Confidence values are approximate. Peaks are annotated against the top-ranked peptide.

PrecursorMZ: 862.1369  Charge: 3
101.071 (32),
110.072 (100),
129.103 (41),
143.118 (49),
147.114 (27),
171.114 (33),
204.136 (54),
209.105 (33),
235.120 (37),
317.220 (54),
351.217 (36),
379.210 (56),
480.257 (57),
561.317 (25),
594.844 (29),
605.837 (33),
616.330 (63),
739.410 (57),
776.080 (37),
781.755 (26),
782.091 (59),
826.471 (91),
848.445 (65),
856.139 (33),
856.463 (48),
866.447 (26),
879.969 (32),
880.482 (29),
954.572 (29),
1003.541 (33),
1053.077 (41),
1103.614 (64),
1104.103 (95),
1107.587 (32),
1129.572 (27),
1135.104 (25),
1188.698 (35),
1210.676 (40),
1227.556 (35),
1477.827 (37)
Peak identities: no assignments
Sequence: no confident match
Observed mass: 2583.389 Da

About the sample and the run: Sample species: Saccharomyces cerevisiae. Digestion was done with trypsin. The experiment used HCD for fragmentation.